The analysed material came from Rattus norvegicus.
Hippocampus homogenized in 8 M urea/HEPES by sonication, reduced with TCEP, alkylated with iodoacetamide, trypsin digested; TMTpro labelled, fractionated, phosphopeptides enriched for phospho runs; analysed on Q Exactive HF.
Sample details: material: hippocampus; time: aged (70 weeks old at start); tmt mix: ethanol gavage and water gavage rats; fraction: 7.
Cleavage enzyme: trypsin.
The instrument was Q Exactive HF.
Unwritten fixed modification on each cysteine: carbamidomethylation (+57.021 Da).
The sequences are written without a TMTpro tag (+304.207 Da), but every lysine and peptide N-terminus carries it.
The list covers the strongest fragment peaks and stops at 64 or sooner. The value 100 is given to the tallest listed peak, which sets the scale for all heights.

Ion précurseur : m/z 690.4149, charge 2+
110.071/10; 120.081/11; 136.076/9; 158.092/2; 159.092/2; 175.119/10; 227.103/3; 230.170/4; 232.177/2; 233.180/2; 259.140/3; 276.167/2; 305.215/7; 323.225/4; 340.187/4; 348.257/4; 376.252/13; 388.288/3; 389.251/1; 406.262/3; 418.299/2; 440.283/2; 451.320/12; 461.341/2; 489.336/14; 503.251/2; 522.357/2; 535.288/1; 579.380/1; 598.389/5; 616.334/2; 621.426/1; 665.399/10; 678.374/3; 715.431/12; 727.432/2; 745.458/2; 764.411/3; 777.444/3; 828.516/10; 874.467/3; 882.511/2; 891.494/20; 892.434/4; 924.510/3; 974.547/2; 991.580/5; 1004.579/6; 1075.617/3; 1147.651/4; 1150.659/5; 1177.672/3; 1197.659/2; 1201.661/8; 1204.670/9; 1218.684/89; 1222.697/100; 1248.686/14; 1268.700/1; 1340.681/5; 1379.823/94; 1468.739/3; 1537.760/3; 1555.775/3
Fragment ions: y1 +R = 175.119, y2 +T = 276.167, y3 +L = 389.251, y5 +IY = 665.399, y7 +PE = 891.494, y8 +I = 1004.579, b1 +A = 376.252, b2 +I = 489.336, b4 +PE = 715.431, b5 +I = 828.516, b6 +Y = 991.580, y1-NH3 = 158.092, y2-NH3 = 259.140, y4-NH3 = 535.288, y7-NH3 = 874.467, a1 = 348.257, a2 = 461.341, p = 1379.823, int(IPE) = 340.187, int(PEIY) = 503.251, int(PEIYL) = 616.334, imm. Y = 136.076, tag ion = 305.215
Proposed peptide: AIPEIYLTR (very strong)
Modified residues: only the fixed ones
Calculated monoisotopic mass: 1378.8145 Da
Error: +0.5 ppm
Explained intensity: 41%
Cleavages seen: 7 of 8
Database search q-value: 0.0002
Stretches of unproven order: P3-E4